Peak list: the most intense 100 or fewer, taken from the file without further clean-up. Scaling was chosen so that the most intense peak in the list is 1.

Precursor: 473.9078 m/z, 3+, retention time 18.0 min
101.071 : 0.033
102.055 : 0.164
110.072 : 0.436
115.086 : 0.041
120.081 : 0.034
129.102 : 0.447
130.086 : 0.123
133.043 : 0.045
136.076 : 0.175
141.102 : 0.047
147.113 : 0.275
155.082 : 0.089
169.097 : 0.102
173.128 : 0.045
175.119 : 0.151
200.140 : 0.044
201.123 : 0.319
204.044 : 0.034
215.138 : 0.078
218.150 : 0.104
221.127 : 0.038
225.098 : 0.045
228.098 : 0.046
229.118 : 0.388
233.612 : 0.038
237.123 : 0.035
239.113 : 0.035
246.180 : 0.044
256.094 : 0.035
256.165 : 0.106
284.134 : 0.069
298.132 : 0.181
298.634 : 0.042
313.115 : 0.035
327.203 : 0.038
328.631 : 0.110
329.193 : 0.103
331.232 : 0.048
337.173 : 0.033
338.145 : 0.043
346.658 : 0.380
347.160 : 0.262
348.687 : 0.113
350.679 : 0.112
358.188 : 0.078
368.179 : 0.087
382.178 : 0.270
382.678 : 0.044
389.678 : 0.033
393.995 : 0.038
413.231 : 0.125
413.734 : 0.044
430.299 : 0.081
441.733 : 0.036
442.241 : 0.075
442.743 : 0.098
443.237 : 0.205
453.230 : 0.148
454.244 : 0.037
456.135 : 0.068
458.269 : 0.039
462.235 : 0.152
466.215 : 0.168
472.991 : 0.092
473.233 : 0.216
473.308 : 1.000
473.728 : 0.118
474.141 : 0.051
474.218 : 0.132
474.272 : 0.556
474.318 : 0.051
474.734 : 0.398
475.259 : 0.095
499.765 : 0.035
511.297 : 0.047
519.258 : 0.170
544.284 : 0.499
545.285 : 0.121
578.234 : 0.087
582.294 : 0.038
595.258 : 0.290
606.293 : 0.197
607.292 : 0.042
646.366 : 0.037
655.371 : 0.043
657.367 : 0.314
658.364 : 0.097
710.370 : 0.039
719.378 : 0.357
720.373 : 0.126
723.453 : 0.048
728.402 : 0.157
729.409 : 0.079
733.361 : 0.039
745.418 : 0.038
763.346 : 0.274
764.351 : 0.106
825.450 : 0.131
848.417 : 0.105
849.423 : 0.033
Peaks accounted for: y1 +R = 175.119, y3 +GP = 329.193, y4 +N = 443.237, y5 +T = 544.284, y6 +I = 657.367, y7 +A = 728.402, y8 +P = 825.450, y8++ = 413.231, b2 +[Carbamyl]-RH = 337.173, b3 +E = 466.215, b3++ = 233.612, b4 +E = 595.258, b4++ = 298.132, b5++ +P = 346.658, b6 +A = 763.346, b6++ = 382.178, b3-NH3++ = 225.098, b4-NH3 = 578.234, b5-NH3++ = 338.145, E immonium = 102.055, H immonium = 110.072, b4++ M+1 = 298.634, b5++ M+1 = 347.160, b6++ M+1 = 382.678, y8++ M+1 = 413.734, y5 M+1 = 545.285, y6 M+1 = 658.364, y7 M+1 = 729.409, b6 M+1 = 764.351
Assignment: [Carbamyl]-RHEEPAITNGPR - 99%
Modified residues: carbamylation on the N-terminus | Elemental formula: C58H94N22O20 | Precursor error: +0.1 ppm | Backbone bonds with an ion: 9 of 11 | Source protein: Zinc finger and BTB domain-containing protein 38 (ZBTB38, Q8NAP3) | Precursor neutral mass: 1418.702 Da | Residues the ladder does not order: R1-H2, G10-P11

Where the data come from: Material from Homo sapiens was analysed. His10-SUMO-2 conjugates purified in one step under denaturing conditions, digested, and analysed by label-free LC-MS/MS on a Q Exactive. Protein cleavage by trypsin. MS2 fragmentation method: HCD.